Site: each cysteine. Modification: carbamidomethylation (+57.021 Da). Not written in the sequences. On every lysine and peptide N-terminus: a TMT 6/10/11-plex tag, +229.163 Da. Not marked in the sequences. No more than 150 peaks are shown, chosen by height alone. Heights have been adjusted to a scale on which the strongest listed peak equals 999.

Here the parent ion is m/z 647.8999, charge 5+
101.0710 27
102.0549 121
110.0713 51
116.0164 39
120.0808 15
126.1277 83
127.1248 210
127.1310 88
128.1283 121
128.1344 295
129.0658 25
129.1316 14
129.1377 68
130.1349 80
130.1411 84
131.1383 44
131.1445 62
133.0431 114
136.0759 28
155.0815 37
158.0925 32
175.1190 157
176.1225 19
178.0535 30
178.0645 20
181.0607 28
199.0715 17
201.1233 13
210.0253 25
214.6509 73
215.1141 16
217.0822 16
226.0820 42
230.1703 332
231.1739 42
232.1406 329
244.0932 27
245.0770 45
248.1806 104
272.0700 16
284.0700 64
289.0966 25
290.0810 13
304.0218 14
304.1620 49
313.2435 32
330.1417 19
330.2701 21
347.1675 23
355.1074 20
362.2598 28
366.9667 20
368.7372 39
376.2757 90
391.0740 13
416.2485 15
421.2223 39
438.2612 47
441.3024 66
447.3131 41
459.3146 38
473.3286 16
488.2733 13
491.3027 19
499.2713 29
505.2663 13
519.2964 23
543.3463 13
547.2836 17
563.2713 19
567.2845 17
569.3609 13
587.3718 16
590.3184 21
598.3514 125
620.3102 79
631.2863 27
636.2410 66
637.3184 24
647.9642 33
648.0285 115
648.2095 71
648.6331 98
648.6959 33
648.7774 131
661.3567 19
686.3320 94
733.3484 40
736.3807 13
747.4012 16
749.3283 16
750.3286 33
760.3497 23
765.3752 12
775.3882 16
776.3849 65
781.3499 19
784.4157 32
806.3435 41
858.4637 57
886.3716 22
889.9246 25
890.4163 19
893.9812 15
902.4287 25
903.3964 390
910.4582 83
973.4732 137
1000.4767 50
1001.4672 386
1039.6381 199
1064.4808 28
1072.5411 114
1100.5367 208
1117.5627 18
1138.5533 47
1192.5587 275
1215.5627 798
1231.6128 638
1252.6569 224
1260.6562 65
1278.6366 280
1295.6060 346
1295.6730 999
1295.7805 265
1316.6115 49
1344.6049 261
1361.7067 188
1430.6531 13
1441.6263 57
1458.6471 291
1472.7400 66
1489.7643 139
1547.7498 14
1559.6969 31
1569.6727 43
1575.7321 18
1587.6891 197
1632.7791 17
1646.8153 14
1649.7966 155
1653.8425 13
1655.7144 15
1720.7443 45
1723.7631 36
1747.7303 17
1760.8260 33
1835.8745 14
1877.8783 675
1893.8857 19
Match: RPDGEGCVDENECQTKPGICENGR (highly likely)
Modified residues: only the fixed ones
Calculated mass: 3234.4858 Da
Mass error: -7.0 ppm
Source protein: Fibrillin-1 (FBN1, P35555)
Position in protein: 2283-2306
Protein's organism: Homo sapiens
Fragment matches: 101.0710 = immonium Q, 102.0549 = immonium E, 126.1277 = reporter ion, 127.1248 = reporter ion, 127.1310 = reporter ion, 128.1283 = reporter ion, 128.1344 = reporter ion, 129.1316 = reporter ion, 129.1377 = reporter ion, 130.1349 = reporter ion, 130.1411 = reporter ion, 131.1383 = reporter ion, 131.1445 = reporter ion, 133.0431 = immonium C(cam), 158.0925 = y1-NH3, 175.1190 = y1, 176.1225 = y1 iso1, 215.1141 = y2-NH3, 226.0820 = internal GEG-H2O, 230.1703 = cleaved tag, 231.1739 = cleaved tag iso1, 232.1406 = y2, 244.0932 = internal GEG, 421.2223 = b6++, 569.3609 = internal QTK-H2O, 587.3718 = internal QTK, 598.3514 = b3, 736.3807 = y11-NH3++, 747.4012 = internal CQTK, 784.4157 = b5, 973.4732 = a7, 1001.4672 = b7, 1072.5411 = a8, 1100.5367 = b8, 1215.5627 = b9, 1316.6115 = a10, 1344.6049 = b10, 1430.6531 = a11, 1441.6263 = b11-NH3, 1458.6471 = b11, 1559.6969 = a12, 1569.6727 = b12-H2O, 1587.6891 = b12, 1747.7303 = b13, 1760.8260 = y13-NH3

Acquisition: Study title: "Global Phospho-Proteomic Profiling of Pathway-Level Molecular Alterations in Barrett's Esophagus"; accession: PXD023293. The sample originates from Homo sapiens. Sample details: material: esophageal biopsy; multiplexed: Barrett's esophagus, paired adjacent normal and non-Barrett's control biopsies. The protease used was trypsin. The instrument was Q Exactive HF-X. The peak lists were processed by MaxQuant, which moves fragments of known charge to their 1+ m/z.